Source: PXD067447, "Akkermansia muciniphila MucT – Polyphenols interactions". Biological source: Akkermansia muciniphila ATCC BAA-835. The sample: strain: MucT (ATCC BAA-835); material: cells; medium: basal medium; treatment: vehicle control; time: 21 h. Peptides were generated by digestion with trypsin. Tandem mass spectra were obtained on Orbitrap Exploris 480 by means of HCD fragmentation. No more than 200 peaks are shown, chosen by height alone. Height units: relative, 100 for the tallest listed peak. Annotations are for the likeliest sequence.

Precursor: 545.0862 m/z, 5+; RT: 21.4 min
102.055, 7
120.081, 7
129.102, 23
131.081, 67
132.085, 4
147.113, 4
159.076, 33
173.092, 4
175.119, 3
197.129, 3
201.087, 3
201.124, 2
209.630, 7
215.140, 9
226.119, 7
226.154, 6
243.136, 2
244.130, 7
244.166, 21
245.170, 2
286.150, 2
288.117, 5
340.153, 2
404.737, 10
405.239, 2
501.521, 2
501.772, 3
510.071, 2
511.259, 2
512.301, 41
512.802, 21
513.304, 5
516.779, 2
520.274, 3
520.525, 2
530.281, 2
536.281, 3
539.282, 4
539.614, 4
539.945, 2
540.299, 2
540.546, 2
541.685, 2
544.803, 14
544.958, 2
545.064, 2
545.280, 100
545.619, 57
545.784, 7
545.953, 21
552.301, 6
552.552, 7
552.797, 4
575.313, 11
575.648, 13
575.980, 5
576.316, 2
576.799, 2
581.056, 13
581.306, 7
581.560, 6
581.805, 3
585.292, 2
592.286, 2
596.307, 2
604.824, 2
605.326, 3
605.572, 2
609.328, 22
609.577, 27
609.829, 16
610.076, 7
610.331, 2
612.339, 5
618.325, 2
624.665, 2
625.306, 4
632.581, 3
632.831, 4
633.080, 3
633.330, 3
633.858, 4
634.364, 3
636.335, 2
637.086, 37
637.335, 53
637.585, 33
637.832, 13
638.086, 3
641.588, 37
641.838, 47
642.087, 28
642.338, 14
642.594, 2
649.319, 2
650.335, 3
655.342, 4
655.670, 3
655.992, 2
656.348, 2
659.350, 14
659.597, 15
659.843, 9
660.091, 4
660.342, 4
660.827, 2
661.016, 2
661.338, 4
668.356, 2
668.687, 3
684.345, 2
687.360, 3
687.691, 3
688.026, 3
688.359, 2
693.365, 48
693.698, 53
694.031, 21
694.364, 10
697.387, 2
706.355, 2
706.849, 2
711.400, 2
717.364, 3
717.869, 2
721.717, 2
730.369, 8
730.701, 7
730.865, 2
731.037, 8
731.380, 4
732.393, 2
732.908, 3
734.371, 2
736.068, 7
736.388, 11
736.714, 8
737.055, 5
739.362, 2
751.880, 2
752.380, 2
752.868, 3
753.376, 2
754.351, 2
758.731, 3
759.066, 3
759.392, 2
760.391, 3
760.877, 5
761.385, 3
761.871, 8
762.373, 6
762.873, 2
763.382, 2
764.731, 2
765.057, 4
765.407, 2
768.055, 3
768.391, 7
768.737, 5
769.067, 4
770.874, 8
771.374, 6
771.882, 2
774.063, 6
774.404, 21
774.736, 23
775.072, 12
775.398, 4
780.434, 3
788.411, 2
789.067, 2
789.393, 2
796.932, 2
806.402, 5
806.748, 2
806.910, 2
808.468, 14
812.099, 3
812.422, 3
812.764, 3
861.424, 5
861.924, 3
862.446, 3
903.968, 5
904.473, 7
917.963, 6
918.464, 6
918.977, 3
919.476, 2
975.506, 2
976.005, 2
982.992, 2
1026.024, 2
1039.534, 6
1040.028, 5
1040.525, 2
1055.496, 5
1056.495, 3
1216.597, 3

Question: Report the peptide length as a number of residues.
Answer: It has 23 residues.

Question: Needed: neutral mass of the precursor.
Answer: 2720.395 Da, calculated as (m/z − 1.00728) × 5.

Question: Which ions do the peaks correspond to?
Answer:
  131.08 a2
  693.70 y17(3+) 13C
  693.37 y17(3+)
  512.30 y9(2+)
  159.08 b2
  774.74 y19(3+) 13C
  129.10 y1-H2O
  774.40 y19(3+)
  512.80 y9(2+) 13C
  694.03 y17(3+) 13C2
  244.17 y2
  575.65 y14(3+) 13C
  775.07 y19(3+) 13C2
  575.31 y14(3+)
  694.36 y17(3+) 13C3
  102.06 imm. E
  736.07 y18(3+)
  1039.53 y17(2+)
  226.15 y2-H2O
  1040.03 y17(2+) 13C
  288.12 b3
  513.30 y9(2+) 13C2
  575.98 y14(3+) 13C2
  633.86 y11(2+)
  147.11 y1
  132.09 a2 13C
  812.10 y20(3+)
  634.36 y11(2+) 13C
  245.17 y2 13C
  1040.53 y17(2+) 13C2
  661.02 y16(3+)
  618.33 y15(3+)
  576.32 y14(3+) 13C3
  541.69 precursor-NH3(5+)
  697.39 y6

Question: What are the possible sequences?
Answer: SAELDKPQEWRDKDGRLPENLPK
Confidence: 99%
Could also be: none close
Likely interfering peptide: ERPGANENDEFIPVTAHGVK/4 at m/z 545.78, with b2 286.15, b5 511.26, b6 625.31, b7 754.35, y8 808.47